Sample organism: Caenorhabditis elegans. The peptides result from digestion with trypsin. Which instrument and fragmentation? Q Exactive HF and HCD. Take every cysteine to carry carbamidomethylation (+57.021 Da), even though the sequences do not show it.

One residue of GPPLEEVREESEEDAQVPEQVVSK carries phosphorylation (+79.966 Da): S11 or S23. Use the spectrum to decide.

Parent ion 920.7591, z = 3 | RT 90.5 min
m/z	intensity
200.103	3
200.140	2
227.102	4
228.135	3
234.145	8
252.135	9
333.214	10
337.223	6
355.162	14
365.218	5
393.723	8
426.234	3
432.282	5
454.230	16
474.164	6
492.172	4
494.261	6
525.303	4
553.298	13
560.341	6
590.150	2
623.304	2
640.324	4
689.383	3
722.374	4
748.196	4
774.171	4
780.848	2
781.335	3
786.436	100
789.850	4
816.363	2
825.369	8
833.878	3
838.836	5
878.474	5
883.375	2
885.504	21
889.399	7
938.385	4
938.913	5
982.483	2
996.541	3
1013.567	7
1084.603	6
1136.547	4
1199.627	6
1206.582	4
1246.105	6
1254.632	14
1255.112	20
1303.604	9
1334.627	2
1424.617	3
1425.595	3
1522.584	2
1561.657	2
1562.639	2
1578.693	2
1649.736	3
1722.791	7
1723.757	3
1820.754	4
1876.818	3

Fits S11, not S23: y3 at 333.214, y7 at 786.436 and y8 at 885.504. Position of the modification: S11. Written out: GPPLEEVREES[+79.9663]EEDAQVPEQVVSK.

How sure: firm
Annotated peaks: 786.436 is y7 | 885.504 is y8 | 454.230 is int. QVPE | 355.162 is int. PEQ | 553.298 is int. PEQVV | 333.214 is y3 | 252.135 is b3 | 1303.604 is y22++ | 393.723 is y7++ | 825.369 is b15-H3PO4++ | 234.145 is y2 | 889.399 is b16-H3PO4++ | 1013.567 is y9 | 337.223 is a4 | 560.341 is y5 | 494.261 is b5 | 1084.603 is y10 | 1199.627 is y11 | 838.836 is b14++ | 365.218 is b4 | 432.282 is y4 | 878.474 is b8 | 789.850 is b14-H3PO4++ | 227.102 is int. PE | 938.385 is b16++ | 722.374 is b7 | 200.103 is int. AQ | 996.541 is y9-NH3 | 1649.736 is b15-H3PO4 | 689.383 is y6 | 228.135 is int. QV | 623.304 is b6 | 200.140 is int. QV-CO | 1334.627 is b12-H3PO4 | 1561.657 is b13 | 1578.693 is b14-H3PO4